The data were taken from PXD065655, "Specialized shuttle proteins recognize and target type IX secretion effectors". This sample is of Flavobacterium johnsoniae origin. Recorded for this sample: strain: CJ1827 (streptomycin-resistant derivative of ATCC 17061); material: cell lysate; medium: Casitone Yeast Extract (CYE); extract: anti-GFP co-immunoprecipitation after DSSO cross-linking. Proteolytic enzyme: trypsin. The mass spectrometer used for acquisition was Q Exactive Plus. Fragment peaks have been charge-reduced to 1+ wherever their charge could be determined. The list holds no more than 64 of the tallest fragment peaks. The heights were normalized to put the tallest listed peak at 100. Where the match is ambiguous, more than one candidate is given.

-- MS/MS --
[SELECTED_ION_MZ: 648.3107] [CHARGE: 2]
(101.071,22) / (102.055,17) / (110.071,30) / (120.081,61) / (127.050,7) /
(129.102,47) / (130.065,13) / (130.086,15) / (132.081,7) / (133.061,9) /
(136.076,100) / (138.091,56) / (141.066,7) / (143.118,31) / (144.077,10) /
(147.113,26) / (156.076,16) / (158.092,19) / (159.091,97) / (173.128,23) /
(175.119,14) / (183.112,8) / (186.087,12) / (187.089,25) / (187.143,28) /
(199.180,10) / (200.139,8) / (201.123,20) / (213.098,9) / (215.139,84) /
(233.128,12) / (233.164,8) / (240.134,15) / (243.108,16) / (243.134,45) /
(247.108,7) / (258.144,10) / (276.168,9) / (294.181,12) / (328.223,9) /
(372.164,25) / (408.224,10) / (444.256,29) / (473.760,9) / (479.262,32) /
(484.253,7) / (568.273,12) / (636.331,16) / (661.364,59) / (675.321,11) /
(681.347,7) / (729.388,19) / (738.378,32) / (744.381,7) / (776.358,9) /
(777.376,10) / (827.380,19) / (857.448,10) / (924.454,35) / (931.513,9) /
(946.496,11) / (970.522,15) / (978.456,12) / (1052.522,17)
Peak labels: {"y1 +K": 147.113, "y5": 568.273, "y7 +GI": 738.378, "y8 +W": 924.454, "b2 +NA": 186.087, "b3 +W": 372.164, "y1-H2O": 129.102, "y1-NH3": 130.086, "a2": 158.092, "internal-GIS-H2O": 240.134, "internal-GIS": 258.144, "immonium Y": 136.076, "immonium W": 159.091}
Candidate peptides:
1) NAWWGISGNYK | 99%
Modifications: none
Formula: C61H82N16O16
Theoretical neutral mass: 1294.6095 Da
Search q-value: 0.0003
Protein match: alpha-L-rhamnosidase (BKM63_19730, A0A1J7CF70)
Taxon: Flavobacterium johnsoniae
Residues whose order the peaks leave open: N1-A2, G5-I6, S7-Y10